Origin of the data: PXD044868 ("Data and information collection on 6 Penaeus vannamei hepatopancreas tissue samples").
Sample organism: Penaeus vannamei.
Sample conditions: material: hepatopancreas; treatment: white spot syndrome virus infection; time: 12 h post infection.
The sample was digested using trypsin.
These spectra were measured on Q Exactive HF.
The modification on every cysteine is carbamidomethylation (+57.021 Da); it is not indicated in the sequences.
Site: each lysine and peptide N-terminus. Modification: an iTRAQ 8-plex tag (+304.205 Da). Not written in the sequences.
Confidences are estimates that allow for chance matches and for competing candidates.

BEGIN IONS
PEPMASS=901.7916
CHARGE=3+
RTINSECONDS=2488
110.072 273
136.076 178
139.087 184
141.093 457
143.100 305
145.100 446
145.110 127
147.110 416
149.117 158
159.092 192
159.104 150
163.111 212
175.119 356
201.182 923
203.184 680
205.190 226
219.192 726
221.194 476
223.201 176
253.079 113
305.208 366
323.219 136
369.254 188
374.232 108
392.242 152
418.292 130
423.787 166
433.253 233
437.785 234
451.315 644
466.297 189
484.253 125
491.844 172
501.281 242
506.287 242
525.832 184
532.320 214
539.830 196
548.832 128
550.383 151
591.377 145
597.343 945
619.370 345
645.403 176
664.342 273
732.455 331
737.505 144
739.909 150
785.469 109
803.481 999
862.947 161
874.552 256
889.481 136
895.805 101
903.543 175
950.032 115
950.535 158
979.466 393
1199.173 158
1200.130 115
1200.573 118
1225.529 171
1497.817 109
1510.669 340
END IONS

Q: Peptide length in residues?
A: Residue count: 17.

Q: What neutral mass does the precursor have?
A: Neutral mass = 3 × (m/z − 1.00728) = 2702.353 Da.

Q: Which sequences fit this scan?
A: KHGFDGLDMDWEYPTQR (confidence 0.99)

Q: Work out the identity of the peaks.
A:
b5++ 597.343
y7+ 979.466
y1+ 175.119
y12+ 1510.669
imm. H 110.072
y5+ 664.342
y4+ 501.281
b2++ 437.785
b4++ 539.830
imm. W 159.092
b3++ 466.297
b1++ 369.254
imm. Y 136.076
y9+ 1225.529
b10++ 862.947
b8++ 739.909
b1+ 737.505
y4-NH3+ 484.253

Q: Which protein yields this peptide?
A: Chitinase (C7M84_014271, A0A423STZ3), residues 165 to 181; number of other genes with the same peptide: 7.

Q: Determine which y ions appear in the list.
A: y1, y4, y5, y7, y9 and y12.